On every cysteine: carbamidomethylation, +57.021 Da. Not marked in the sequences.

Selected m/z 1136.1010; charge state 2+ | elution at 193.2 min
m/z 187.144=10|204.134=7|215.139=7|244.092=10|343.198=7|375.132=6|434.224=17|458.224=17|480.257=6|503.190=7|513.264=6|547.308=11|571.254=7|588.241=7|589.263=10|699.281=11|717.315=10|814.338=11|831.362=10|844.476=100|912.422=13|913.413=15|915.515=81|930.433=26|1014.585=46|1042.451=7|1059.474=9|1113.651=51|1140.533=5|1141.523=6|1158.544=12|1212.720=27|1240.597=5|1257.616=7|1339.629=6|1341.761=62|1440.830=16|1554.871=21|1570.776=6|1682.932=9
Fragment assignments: 204.134 y2 +GK | 434.224 y4 +TE | 547.308 y5 +L | 844.476 y8 +PSL | 915.515 y9 +A | 1014.585 y10 +V | 1113.651 y11 +V | 1212.720 y12 +V | 1341.761 y13 +E | 1440.830 y14 +V | 1554.871 y15 +N | 1682.932 y16 +Q | 215.139 b2 +TI | 343.198 b3 +Q | 458.224 b4 +D | 589.263 b5 +M | 831.362 b7 +QN | 930.433 b8 +V | 1059.474 b9 +E | 1158.544 b10 +V | 1257.616 b11 +V | 571.254 b5-H2O | 814.338 b7-NH3 | 912.422 b8-H2O | 913.413 b8-NH3 | 1042.451 b9-NH3 | 1140.533 b10-H2O | 1141.523 b10-NH3 | 1240.597 b11-NH3 | 187.144 a2 | 244.092 internal QD | 375.132 internal QDM | 503.190 internal QDMQ
Proposed peptides:
1) TIQDMQNVEVVVAPSLLTEGK 99%
Modifications: none; Elemental formula: C98H167N25O34S; Monoisotopic mass: 2270.1828 Da; Intensity explained: 93%; Bonds covered: 15 of 20; Precursor neutral mass: 2270.187 Da; Stretches of unproven order: T1-I2, P14-L16, T18-E19, G20-K21

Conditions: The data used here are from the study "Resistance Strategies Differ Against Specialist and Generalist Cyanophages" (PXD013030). Sample details: organism: Synechococcus; treatment: cyanophage infection. Digestion was done with trypsin. Peptides were fragmented with HCD and the spectra were recorded on Q Exactive.